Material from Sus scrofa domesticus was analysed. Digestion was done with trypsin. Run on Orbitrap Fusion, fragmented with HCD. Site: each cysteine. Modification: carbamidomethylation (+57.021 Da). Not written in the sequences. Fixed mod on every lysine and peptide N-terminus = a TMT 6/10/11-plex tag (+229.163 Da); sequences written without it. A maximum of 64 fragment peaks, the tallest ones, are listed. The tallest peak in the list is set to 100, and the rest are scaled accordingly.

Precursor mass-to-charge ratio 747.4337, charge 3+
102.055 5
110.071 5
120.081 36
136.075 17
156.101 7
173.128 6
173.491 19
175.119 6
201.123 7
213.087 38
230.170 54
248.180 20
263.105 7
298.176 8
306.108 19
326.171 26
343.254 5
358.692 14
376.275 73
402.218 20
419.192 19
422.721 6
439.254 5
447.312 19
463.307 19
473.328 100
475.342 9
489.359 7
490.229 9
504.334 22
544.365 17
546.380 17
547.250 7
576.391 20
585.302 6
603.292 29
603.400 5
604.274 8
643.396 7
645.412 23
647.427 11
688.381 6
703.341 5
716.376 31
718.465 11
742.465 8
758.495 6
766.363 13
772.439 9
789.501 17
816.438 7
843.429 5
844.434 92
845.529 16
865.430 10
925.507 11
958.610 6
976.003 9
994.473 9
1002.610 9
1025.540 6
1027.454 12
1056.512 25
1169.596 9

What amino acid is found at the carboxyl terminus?
The residue is lysine (K).

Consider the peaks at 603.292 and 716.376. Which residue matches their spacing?
The match is leucine or isoleucine (L/I): gap 113.084, residue mass 113.084.

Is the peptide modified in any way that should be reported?
Yes. On the peptide: deamidation on N2.

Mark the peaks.
y1 +K: 376.275
y2 +P: 473.328
y3 +A: 544.365
y4 +T: 645.412
y5 +L: 758.495
y6 +S: 845.529
y7 +I: 958.610
b2 +GN(deam): 402.218
b5 +SGG: 603.292
b6 +I: 716.376
b7 +Q: 844.434
b9 +PD: 1056.512
b10 +L: 1169.596
a6: 688.381
a7: 816.438
internal-IS-CO: 173.128
internal-IS: 201.123
internal-PD: 213.087
internal-PDL: 326.171
internal-PDLL: 439.254
tag ion: 230.170

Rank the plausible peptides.
1) GN(deam)SGGIQPDLLISLTAPK	0.98

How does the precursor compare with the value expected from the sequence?
The calculated value is m/z 747.4349, and the resulting error is -1.6 ppm.

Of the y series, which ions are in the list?
y1, y2, y3, y4, y5, y6 and y7.

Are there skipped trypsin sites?
Zero.